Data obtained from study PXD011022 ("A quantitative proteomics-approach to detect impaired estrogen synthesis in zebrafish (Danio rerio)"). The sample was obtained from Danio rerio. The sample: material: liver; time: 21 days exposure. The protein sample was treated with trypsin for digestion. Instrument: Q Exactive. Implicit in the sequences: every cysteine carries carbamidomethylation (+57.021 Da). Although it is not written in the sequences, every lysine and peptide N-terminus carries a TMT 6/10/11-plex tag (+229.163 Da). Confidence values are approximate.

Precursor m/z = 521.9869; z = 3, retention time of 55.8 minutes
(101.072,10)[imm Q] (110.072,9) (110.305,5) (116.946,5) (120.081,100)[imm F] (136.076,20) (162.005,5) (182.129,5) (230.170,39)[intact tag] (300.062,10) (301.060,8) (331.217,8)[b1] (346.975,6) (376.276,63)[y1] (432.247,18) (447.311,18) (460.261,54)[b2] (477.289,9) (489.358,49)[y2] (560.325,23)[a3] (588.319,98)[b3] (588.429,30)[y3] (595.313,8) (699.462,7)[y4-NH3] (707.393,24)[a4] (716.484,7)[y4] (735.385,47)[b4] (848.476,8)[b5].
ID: TEQFIQVIK
ID confidence: confident
Precursor mass error: -3.1 ppm; Matched intensity: 82%; Bonds covered: 8 of 8; Source protein: phosphoethanolamine N-methyltransferase (pmt, A0A8M9QB56); Position in protein: 439-447; Protein's organism: Danio rerio; Observed mass: 1562.939 Da; Order not shown by the fragments: none